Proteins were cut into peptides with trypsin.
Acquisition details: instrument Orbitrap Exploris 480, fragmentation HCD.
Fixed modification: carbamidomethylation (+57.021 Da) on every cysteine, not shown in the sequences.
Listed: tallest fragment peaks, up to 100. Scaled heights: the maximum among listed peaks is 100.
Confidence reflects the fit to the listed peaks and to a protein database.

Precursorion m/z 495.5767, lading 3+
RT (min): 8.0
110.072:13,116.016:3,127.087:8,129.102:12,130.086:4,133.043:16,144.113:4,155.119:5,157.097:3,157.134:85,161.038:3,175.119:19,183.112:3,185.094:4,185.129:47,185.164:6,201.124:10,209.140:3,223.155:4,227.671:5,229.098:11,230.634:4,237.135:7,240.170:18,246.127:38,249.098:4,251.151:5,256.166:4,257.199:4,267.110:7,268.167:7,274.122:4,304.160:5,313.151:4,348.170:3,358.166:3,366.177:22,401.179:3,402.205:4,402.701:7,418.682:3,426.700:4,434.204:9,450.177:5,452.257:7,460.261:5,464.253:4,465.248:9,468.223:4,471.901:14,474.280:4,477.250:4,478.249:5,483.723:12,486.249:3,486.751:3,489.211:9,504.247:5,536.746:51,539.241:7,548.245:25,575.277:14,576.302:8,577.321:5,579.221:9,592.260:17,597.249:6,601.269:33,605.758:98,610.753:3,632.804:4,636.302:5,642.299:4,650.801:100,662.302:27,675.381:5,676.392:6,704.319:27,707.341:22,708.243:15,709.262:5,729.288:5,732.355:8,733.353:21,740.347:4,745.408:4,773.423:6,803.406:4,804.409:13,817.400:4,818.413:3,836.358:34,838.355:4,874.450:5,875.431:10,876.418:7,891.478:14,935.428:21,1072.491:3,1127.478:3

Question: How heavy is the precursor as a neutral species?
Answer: 1483.708 Da = 3 × (m/z − 1.00728).

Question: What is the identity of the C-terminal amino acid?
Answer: Arginine (R).

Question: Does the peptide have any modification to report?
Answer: No modifications to list.

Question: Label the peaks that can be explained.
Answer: 175.12 (y1) | 450.18 (y3) | 579.22 (y4) | 836.36 (y6) | 418.68 (y6(2+)) | 935.43 (y7) | 1072.49 (y8) | 536.75 (y8(2+)) | 601.27 (y9(2+)) | 401.18 (y9(3+)) | 650.80 (y10(2+)) | 434.20 (y10(3+)) | 707.34 (y11(2+)) | 471.90 (y11(3+)) | 185.13 (b2) | 592.26 (y9-H2O(2+)) | 157.13 (a2) | 348.17 (internal-VEH-H2O) | 366.18 (internal-VEH) | 465.25 (internal-VEHV) | 110.07 (Imm-H) | 133.04 (Imm-C(cam))

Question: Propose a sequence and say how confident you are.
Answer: ALVEHVKEECDR (near certain)